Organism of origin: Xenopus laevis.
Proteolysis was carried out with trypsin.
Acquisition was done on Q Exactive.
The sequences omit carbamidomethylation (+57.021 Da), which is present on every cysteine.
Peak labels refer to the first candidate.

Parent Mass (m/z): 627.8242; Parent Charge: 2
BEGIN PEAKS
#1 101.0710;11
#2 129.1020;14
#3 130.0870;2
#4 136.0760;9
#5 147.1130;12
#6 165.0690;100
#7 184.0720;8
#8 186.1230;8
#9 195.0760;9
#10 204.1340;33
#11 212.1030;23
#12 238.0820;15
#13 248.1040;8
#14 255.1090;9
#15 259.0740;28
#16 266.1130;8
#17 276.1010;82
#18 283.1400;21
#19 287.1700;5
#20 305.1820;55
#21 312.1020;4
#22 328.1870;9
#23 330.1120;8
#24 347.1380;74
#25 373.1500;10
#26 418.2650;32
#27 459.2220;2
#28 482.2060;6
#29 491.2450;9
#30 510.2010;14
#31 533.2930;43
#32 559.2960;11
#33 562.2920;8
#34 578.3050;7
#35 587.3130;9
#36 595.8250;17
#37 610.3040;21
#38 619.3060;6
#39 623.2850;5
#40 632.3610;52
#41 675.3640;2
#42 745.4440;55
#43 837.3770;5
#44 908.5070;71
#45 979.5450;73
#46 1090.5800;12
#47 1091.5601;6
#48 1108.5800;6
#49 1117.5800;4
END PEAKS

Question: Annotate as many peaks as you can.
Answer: y1 = 147.1130, y2 = 204.1340, y3 = 305.1820, y4 = 418.2650, y5 = 533.2930, y6 = 632.3610, y7 = 745.4440, y8 = 908.5070, y9 = 979.5450, b2 = 276.1010, b3 = 347.1380, b4 = 510.2010, b5 = 623.2850, b7 = 837.3770, y1-H2O = 129.1020, y1-NH3 = 130.0870, y2-H2O = 186.1230, y3-H2O = 287.1700, y10-NH3 = 1090.5800, b2-CH4SO = 212.1030, b2-NH3 = 259.0740, b3-CH4SO = 283.1400, b3-NH3 = 330.1120, a2 = 248.1040, a4 = 482.2060, p-CH4SO(2+) = 595.8250, p-NH3(2+) = 619.3060, int(LVD) = 328.1870, immonium Q = 101.0710, immonium Y = 136.0760

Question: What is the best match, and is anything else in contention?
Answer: M(ox)QAYLVDITGK
Estimated probability: 0.99
Close rivals: none

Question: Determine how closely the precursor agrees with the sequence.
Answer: A theoretical m/z of 627.8236 puts the error at +1.0 ppm.

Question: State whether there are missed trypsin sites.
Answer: The peptide contains none.